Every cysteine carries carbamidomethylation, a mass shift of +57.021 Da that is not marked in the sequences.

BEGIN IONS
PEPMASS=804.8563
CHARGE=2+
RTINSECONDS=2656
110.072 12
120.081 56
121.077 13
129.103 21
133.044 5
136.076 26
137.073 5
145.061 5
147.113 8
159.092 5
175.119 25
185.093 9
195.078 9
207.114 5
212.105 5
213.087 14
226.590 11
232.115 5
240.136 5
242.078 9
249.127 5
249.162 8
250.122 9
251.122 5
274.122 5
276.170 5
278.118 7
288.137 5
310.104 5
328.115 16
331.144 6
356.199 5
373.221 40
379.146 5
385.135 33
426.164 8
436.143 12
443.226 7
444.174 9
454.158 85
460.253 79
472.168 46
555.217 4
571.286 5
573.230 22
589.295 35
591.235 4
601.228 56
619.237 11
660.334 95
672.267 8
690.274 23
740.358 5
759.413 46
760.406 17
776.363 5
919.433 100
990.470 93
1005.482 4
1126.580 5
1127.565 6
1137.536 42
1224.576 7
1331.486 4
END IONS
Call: [Gln->pyro-Glu]-QTDGSFACVAESPTR 0.99
Modified residues: cyclisation to pyroglutamate on the N-terminus
Calculated monoisotopic mass: 1607.6886 Da
Precursor error: +5.9 ppm
Measured neutral mass: 1607.698 Da
Annotated peaks:
m/z 120.08: Imm-F
m/z 133.04: Imm-C(cam)
m/z 145.06: internal GS
m/z 175.12: y1
m/z 185.09: a2
m/z 195.08: b2-18
m/z 213.09: b2
m/z 276.17: y2
m/z 310.10: b3-18
m/z 328.12: b3
m/z 331.14: internal ACV
m/z 373.22: y3
m/z 379.15: internal FAC
m/z 385.14: b4
m/z 443.23: y4-17
m/z 444.17: a5
m/z 454.16: b5-18
m/z 460.25: y4
m/z 472.17: b5
m/z 571.29: y5-18
m/z 589.30: y5
m/z 601.23: b6-18
m/z 619.24: b6
m/z 660.33: y6
m/z 672.27: b7-18
m/z 690.27: b7
m/z 919.43: y8
m/z 990.47: y9
m/z 1137.54: y10
m/z 1224.58: y11

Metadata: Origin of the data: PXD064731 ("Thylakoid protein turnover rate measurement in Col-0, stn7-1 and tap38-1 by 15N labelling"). The analysed material came from Arabidopsis thaliana. Thylakoid proteins reduced (TCEP), alkylated (iodoacetamide), trypsin in-solution digest, C18 desalting; nano-LC (Ultimate 3000, PepMap C18) on Orbitrap Exploris 240 with a long acetonitrile gradient; 15N metabolic labelling for turnover. Conditions of this sample: strain: Col-0; genotype: wild type; treatment: 15N metabolic labelling. The digest was prepared with trypsin. Spectra were acquired by HCD fragmentation; the instrument was Orbitrap Exploris 240.